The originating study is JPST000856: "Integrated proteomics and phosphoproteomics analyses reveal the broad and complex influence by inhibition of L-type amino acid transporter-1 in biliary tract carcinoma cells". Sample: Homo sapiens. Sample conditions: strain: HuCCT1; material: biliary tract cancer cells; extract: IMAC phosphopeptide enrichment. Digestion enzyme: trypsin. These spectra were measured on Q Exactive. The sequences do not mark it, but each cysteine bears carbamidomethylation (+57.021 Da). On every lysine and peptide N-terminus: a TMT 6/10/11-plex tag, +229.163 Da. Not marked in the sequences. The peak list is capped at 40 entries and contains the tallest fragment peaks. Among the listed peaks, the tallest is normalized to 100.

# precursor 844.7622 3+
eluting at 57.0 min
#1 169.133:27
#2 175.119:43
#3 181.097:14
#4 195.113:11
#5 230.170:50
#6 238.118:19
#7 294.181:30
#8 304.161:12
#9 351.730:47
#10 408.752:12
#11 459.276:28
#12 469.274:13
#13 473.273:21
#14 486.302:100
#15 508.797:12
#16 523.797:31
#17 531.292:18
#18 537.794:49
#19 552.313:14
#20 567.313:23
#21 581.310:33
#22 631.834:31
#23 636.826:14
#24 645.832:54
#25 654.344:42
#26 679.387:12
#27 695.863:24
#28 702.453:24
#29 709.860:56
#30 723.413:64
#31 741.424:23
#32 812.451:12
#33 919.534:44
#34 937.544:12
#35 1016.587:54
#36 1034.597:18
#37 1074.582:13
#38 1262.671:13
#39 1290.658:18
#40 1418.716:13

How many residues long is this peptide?
It contains 18 residues.

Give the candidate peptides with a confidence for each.
KDNEESEQPPVPGT[Phospho]PTLR, probability 99%

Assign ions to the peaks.
175.119 -> y1, 195.113 -> int(PP), 230.170 -> intact tag, 294.181 -> int(PPV), 351.730 -> b2++, 408.752 -> b3++, 469.274 -> y4-NH3, 473.273 -> b4++, 486.302 -> y4, 508.797 -> y10-H3PO4++, 537.794 -> b5++, 581.310 -> b6++, 636.826 -> b7-H2O++, 645.832 -> b7++, 702.453 -> b2, 709.860 -> b8++, 723.413 -> y7-H3PO4, 919.534 -> y9-H3PO4, 1016.587 -> y10-H3PO4, 1074.582 -> b5, 1290.658 -> b7, 1418.716 -> b8

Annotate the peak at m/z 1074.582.
For m/z 1074.582, the assignment is b5: the first 5 residues (KDNEE), charge 1+.

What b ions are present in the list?
b2, b3, b4, b5, b6, b7 and b8.

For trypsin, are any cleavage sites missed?
Uncut after K1; total 1.